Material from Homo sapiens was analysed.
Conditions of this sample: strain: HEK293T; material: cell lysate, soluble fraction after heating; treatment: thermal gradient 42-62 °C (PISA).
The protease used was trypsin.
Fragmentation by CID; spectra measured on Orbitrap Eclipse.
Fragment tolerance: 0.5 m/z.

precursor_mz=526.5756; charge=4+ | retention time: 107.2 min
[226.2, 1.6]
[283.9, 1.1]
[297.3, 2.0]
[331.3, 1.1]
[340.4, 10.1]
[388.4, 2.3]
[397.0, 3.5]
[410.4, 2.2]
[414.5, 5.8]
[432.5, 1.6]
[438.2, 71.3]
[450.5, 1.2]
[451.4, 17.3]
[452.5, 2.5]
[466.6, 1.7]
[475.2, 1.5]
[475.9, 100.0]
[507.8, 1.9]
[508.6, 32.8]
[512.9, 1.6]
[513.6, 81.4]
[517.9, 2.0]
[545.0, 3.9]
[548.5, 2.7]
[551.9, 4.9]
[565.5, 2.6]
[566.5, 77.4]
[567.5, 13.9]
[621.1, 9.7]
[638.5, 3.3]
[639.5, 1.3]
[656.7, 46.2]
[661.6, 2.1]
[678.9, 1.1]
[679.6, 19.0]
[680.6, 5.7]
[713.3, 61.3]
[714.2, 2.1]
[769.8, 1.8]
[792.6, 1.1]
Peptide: [TMTpro]-MFK[TMTpro]PQALLDK[TMTpro] (very strong)
Mods: a TMTpro tag on the N-terminus, a TMTpro tag on K3 and a TMTpro tag on K10; Calculated monoisotopic mass: 2102.2744 Da; Precursor mass error: -0.5 ppm; Bond coverage: 6 of 9; Protein match: Fermitin family homolog 2 (FERMT2, Q96AC1); Protein's organism: Homo sapiens; Residues whose order the peaks leave open: M1-K3, P4-Q5
Peak labels:
ion	m/z
y3(2+)	340.4
y4(2+)	397.0
y1	451.4
y1 13C	452.5
b3(2+)	508.6
y7(2+)	545.0
y2-H2O	548.5
b2-H2O	565.5
y2	566.5
y2 13C	567.5
b5(2+)	621.1
b6(2+)	656.7
y3-H2O	661.6
y3	679.6
y3 13C	680.6
b7(2+)	713.3